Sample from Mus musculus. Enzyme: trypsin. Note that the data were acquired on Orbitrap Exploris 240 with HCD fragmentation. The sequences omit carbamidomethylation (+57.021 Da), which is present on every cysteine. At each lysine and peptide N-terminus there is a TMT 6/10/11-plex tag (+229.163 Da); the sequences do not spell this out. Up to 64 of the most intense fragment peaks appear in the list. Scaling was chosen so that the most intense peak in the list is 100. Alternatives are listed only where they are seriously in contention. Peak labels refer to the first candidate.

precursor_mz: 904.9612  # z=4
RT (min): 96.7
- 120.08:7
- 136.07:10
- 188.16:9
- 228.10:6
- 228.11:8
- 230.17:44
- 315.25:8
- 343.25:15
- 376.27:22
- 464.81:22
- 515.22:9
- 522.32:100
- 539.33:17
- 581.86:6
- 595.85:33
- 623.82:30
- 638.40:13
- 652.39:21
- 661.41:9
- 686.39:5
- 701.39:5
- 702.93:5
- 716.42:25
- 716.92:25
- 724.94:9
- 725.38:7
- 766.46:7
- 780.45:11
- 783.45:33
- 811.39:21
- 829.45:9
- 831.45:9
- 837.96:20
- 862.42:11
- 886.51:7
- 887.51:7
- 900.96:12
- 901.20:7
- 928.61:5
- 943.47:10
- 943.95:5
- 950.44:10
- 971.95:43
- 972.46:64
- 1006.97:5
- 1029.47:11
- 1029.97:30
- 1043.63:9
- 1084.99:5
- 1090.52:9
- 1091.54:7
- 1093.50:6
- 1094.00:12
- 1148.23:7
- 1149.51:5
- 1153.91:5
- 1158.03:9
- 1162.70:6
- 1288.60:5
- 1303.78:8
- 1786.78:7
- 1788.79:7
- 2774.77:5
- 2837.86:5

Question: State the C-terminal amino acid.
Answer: Residue: lysine (K).

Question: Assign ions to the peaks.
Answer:
120.08: imm(F)
136.07: imm(Y)
230.17: whole tag
315.25: a1
343.25: b1
376.27: y1
464.81: b4 2+
522.32: b5 2+
539.33: y2
595.85: b6 2+
623.82: y7 2+
652.39: b7 2+
686.39: y3
701.39: int. IKDD
716.42: b8 2+
716.92: b8 2+ isotope
780.45: b9 2+
783.45: y4
811.39: y10 2+
829.45: b10-NH3 2+
837.96: b10 2+
928.61: b4
943.47: y5
971.95: y13 2+
972.46: y13 2+ isotope
1029.47: y14 2+
1043.63: b5
1084.99: y15-NH3 2+
1093.50: y15 2+
1094.00: y15 2+ isotope
1303.78: b7

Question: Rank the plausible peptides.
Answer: LIKDDFLQQN[+0.9840]GYTPYDRFCPFYK
Estimated probability: 0.98

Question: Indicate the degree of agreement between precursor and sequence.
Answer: The theoretical m/z is 904.9743, which gives an error of -14.5 ppm.

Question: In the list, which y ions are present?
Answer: y1, y2, y3, y4, y5, y7, y10, y13, y14 and y15.

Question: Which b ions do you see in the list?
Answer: b1, b4, b5, b6, b7, b8, b9 and b10.